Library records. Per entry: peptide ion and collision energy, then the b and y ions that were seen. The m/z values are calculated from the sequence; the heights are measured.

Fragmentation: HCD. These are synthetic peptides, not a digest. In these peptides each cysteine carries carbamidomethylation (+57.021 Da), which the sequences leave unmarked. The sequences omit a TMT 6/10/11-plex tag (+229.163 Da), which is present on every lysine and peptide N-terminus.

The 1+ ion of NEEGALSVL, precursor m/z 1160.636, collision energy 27
344.213 [12.00] "b1", 473.256 [24.00] "b2"
602.298 [41.99] "b3", 659.320 [18.01] "b4"
730.357 [66.02] "b5", 843.441 [100.00] "b6"
930.473 [83.01] "b7", 1029.541 [79.98] "b8"

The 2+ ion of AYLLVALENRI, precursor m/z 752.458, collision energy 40
288.203 [7.00] "y2", 301.207 [77.00] "b1"
402.246 [48.00] "y3", 464.271 [71.00] "b2"
531.289 [8.00] "y4", 577.355 [74.02] "b3"
644.373 [7.00] "y5", 686.911 [6.00] "b10²⁺"
690.439 [100.00] "b4", 715.410 [12.00] "y6"
789.507 [52.98] "b5", 814.478 [27.00] "y7"
860.544 [50.00] "b6", 927.562 [27.00] "y8"
973.628 [8.00] "b7", 1040.646 [14.00] "y9"
1102.671 [7.00] "b8", 1203.710 [13.00] "y10"
1216.714 [2.00] "b9"

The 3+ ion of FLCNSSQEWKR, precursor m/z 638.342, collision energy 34
175.119 [100.00] "y1", 266.692 [7.00] "y2²⁺"
359.732 [60.99] "y3²⁺", 377.239 [70.02] "b1"
424.253 [7.00] "y4²⁺", 488.282 [9.00] "y5²⁺"
490.323 [56.98] "b2", 531.798 [10.00] "y6²⁺"
575.314 [17.00] "y7²⁺", 632.336 [89.99] "y8²⁺"
650.353 [42.99] "b3", 712.351 [41.99] "y9²⁺"
718.456 [15.00] "y3", 764.396 [34.01] "b4"
768.893 [79.98] "y10²⁺", 847.499 [10.00] "y4"
851.428 [20.00] "b5", 869.953 [64.01] "b10²⁺"
938.460 [18.99] "b6", 975.557 [8.00] "y5"
1062.589 [9.00] "y6", 1066.519 [10.00] "b7"
1149.621 [6.00] "y7", 1195.562 [16.00] "b8"
1263.664 [7.00] "y8", 1381.641 [8.00] "b9"

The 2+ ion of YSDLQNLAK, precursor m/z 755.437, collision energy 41
376.276 [36.01] "y1", 393.234 [24.00] "b1"
447.313 [29.00] "y2", 480.266 [11.00] "b2"
560.397 [13.00] "y3", 595.292 [100.00] "b3"
674.440 [15.00] "y4", 708.377 [20.00] "b4"
802.498 [7.00] "y5", 836.435 [24.00] "b5"
915.582 [10.00] "y6", 950.478 [31.01] "b6"
1030.609 [2.00] "y7", 1063.562 [8.00] "b7"
1117.641 [5.00] "y8", 1134.599 [3.00] "b8"

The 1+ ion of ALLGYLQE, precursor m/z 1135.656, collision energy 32
276.119 [4.00] "y2", 301.207 [56.98] "b1"
414.291 [98.00] "b2", 527.375 [68.02] "b3"
584.397 [79.00] "b4", 747.460 [100.00] "b5"
835.456 [5.00] "y7", 860.544 [52.00] "b6"
988.603 [16.00] "b7"

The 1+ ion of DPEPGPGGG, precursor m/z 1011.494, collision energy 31
287.135 [18.99] "y4", 344.156 [8.00] "y5"
345.197 [58.01] "b1", 441.209 [100.00] "y6"
442.250 [5.00] "b2", 570.252 [2.00] "y7"
571.292 [95.02] "b3", 667.305 [20.00] "y8"
668.345 [6.00] "b4", 725.367 [18.01] "b5"
822.419 [1.00] "b6", 879.441 [5.00] "b7"
936.462 [3.00] "b8"

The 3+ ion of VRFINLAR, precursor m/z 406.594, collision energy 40
175.119 [100.00] "y1", 243.174 [39.99] "b2²⁺"
246.156 [25.00] "y2", 316.708 [10.00] "b3²⁺"
329.239 [32.01] "b1", 359.240 [32.01] "y3"
373.250 [8.00] "b4²⁺", 430.271 [54.00] "b5²⁺"
445.272 [3.00] "y7²⁺", 473.283 [47.00] "y4"
485.340 [2.00] "b2", 486.813 [4.00] "b6²⁺"
586.367 [23.00] "y5", 733.436 [26.00] "y6"
745.492 [2.00] "b4", 859.535 [13.00] "b5"

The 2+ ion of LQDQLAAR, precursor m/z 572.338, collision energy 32
175.119 [54.98] "y1", 246.156 [4.00] "y2"
317.193 [5.00] "y3", 343.254 [24.00] "b1"
430.277 [4.00] "y4", 471.313 [13.00] "b2"
558.336 [98.00] "y5", 586.340 [100.00] "b3"
673.363 [10.00] "y6", 714.398 [38.99] "b4"
801.421 [27.00] "y7", 827.482 [24.00] "b5"
898.520 [32.01] "b6", 969.557 [27.00] "b7"

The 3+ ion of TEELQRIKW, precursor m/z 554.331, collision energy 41
205.097 [3.00] "y1", 331.218 [12.00] "b1"
460.260 [39.99] "b2", 493.777 [18.01] "b6²⁺"
536.845 [18.99] "y6²⁺", 550.319 [3.00] "b7²⁺"
562.355 [50.98] "y2", 589.303 [100.00] "b3"
601.366 [13.00] "y7²⁺", 665.888 [8.00] "y8²⁺"
675.439 [27.00] "y3", 702.387 [32.01] "b4"
830.446 [14.00] "b5", 959.599 [1.00] "y5"
1072.683 [1.00] "y6", 1099.631 [3.00] "b7"

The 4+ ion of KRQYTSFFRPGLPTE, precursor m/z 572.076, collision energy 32
148.060 [21.00] "y1", 249.108 [5.00] "y2"
294.218 [1.00] "b1²⁺", 346.161 [10.00] "y3"
372.268 [2.00] "b2²⁺", 408.248 [1.00] "b6³⁺"
558.328 [8.00] "b9³⁺", 609.686 [15.00] "b11³⁺"
647.381 [100.00] "b12³⁺", 679.731 [2.00] "b13³⁺"
685.403 [2.00] "b7²⁺", 713.414 [22.00] "b14³⁺"
916.489 [1.00] "y8"

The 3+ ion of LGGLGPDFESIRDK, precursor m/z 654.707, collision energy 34
324.206 [2.00] "y3²⁺", 343.254 [20.00] "b1"
376.276 [23.00] "y1", 380.748 [3.00] "y4²⁺"
400.276 [7.00] "b2", 424.264 [35.01] "y5²⁺"
457.297 [8.00] "b3", 488.785 [2.00] "y6²⁺"
491.303 [13.00] "y2", 562.319 [100.00] "y7²⁺"
570.381 [15.00] "b4", 619.833 [1.00] "y8²⁺"
627.403 [15.00] "b5", 668.359 [4.00] "y9²⁺"
696.870 [10.00] "y10²⁺", 736.409 [2.00] "b12²⁺"
753.412 [3.00] "y11²⁺", 781.922 [5.00] "y12²⁺"
793.922 [6.00] "b13²⁺", 810.433 [23.00] "y13²⁺"
839.482 [31.01] "b7", 847.520 [1.00] "y5"
986.551 [2.00] "b8", 1115.593 [3.00] "b9"